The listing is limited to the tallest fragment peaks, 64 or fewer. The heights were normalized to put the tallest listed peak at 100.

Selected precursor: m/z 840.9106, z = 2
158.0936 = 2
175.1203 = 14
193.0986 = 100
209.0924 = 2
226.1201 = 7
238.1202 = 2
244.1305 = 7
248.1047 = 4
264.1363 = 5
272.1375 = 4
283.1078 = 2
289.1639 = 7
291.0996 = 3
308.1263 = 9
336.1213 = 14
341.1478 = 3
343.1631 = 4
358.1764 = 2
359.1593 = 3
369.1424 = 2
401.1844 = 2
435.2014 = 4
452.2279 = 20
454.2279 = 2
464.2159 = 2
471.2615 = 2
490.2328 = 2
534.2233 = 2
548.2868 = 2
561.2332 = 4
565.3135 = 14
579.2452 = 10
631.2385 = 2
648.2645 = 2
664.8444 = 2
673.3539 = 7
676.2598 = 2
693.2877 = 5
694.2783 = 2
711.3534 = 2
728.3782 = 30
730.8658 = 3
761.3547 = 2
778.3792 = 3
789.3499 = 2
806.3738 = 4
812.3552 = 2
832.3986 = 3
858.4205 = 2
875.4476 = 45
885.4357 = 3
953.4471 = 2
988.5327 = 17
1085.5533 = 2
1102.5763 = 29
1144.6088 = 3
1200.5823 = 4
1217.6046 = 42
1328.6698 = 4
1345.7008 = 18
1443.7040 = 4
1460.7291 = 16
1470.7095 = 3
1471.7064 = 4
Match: (cam)-YDKDNLFYIYNR, probability 85%
Mods: carbamidomethylation on the N-terminus
Molecular formula: C78H109N19O23
Precursor error: +7.3 ppm
Share of listed intensity explained: 89%
Bond coverage: 11 of 11
Precursor neutral mass: 1679.807 Da
Assigned peaks: 158.09 y1-NH3, 175.12 y1, 193.10 a1, 244.13 internal-DK, 272.14 y2-NH3, 289.16 y2, 308.13 a2, 336.12 b2, 343.16 internal-DNL, 358.18 internal-KDN, 359.16 internal-DKD, 435.20 y3-NH3, 452.23 y3, 464.22 b3, 471.26 internal-KDNL, 490.23 internal-DNLF, 548.29 y4-NH3, 561.23 b4-H2O, 565.31 y4, 579.25 b4, 664.84 y10-NH3++, 673.35 y10++, 676.26 b5-NH3, 693.29 b5, 711.35 y5-NH3, 728.38 y5, 730.87 y11++, 778.38 a6, 789.35 b6-NH3, 806.37 b6, 832.40 p-NH3++, 858.42 y6-NH3, 875.45 y6, 953.45 b7, 988.53 y7, 1085.55 y8-NH3, 1102.58 y8, 1200.58 y9-NH3, 1217.60 y9, 1328.67 y10-NH3, 1345.70 y10, 1443.70 y11-NH3, 1460.73 y11

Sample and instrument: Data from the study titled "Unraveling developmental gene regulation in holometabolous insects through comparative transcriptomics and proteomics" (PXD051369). Organism(s): Bombyx mori. Sample details: material: whole animal; time: egg, freshly laid (white); stage: egg. The proteins underwent trypsin digestion. Instrument = Orbitrap Exploris 480; fragmentation = HCD.